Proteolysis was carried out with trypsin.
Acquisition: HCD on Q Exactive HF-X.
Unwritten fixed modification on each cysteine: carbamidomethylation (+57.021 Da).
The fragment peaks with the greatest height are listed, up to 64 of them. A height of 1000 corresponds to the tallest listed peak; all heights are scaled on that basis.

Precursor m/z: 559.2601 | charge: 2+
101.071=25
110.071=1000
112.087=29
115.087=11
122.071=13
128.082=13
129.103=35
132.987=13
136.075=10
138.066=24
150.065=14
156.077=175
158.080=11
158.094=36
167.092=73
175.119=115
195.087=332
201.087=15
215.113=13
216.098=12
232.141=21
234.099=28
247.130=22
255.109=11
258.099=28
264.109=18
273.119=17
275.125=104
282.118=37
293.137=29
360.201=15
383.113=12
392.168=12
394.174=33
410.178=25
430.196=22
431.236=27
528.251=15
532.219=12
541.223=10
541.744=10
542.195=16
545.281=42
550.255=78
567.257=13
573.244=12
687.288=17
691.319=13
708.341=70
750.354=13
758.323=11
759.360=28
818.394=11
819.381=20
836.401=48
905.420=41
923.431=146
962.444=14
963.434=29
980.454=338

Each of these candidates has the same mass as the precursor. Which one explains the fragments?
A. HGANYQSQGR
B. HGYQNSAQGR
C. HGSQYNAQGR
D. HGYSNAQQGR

The answer is C. b and y ions matched in the spectrum: 7 for A, 9 for B, 15 for C and 7 for D.

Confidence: confident, 99%
Peak labels:
mz,ion
101.07,Q immonium
110.07,H immonium
112.09,R-NH3 immonium
136.08,Y immonium
158.09,y(1)-NH3+
167.09,a(2)+
175.12,y(1)+
195.09,b(2)+
215.11,y(2)-NH3+
216.10,internal SQ
232.14,y(2)+
255.11,internal GSQ-H2O
264.11,b(3)-H2O+
273.12,internal GSQ
282.12,b(3)+
360.20,y(3)+
392.17,b(4)-H2O+
410.18,b(4)+
431.24,y(4)+
528.25,y(5)-NH3+
545.28,y(5)+
550.26,precursor-H2O++
573.24,b(5)+
687.29,b(6)+
691.32,y(6)-NH3+
708.34,y(6)+
758.32,b(7)+
819.38,y(7)-NH3+
836.40,y(7)+
905.42,y(8)-H2O+
923.43,y(8)+
962.44,y(9)-H2O+
963.43,y(9)-NH3+
980.45,y(9)+